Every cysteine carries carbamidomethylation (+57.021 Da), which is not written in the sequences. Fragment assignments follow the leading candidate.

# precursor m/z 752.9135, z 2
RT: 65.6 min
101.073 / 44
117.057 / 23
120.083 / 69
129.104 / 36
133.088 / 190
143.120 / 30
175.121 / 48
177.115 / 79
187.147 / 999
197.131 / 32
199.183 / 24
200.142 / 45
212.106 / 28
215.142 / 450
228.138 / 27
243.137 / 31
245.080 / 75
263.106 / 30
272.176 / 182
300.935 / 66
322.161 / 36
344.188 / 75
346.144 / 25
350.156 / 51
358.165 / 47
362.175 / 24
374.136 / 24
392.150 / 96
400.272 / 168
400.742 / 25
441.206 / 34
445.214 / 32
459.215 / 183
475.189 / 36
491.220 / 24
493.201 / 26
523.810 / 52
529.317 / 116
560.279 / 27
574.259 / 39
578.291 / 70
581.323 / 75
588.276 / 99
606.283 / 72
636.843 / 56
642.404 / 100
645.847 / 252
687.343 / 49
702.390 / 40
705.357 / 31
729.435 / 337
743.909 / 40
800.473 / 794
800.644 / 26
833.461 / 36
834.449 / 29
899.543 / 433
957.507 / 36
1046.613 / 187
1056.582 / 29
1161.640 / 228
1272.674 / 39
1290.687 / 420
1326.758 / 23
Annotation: 120.08 [imm F]; 175.12 [y1]; 187.15 [a2]; 197.13 [b2-H2O]; 215.14 [b2]; 243.14 [IE internal]; 245.08 [ED internal]; 263.11 [DF internal]; 272.18 [y2]; 344.19 [b3]; 358.17 [IED internal]; 362.18 [DFV internal]; 392.15 [EDF internal]; 400.27 [y3]; 400.74 [y7(2+)]; 441.21 [b4-H2O]; 459.22 [b4]; 491.22 [EDFV internal]; 523.81 [y9(2+)]; 529.32 [y4]; 578.29 [a5]; 581.32 [y10(2+)]; 588.28 [b5-H2O]; 606.28 [b5]; 636.84 [y11-H2O(2+)]; 642.40 [y5]; 645.85 [y11(2+)]; 687.34 [b6-H2O]; 702.39 [y12(2+)]; 705.36 [b6]; 729.44 [y6]; 743.91 [parent-H2O(2+)]; 800.47 [y7]; 899.54 [y8]; 1046.61 [y9]; 1161.64 [y10]; 1272.67 [y11-H2O]; 1290.69 [y11]
Proposed peptide: TIEDFVASLEKPR
Reliability: almost certain
PTMs: none | Chemical formula: C67H109N17O22 | Bond coverage: 12 of 12 | Measured neutral mass: 1503.812 Da | Termini: one end was not made by the enzyme | Stretches of unproven order: none

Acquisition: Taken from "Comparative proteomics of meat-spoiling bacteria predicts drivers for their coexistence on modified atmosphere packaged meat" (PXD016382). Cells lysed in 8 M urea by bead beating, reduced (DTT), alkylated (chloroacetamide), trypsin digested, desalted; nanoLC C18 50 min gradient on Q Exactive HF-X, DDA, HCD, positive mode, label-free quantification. Experimental condition: material: bacterial cells; medium: meat simulation medium; time: exponential growth phase. The protease here was trypsin. Spectra from Q Exactive HF-X, fragmentation method HCD.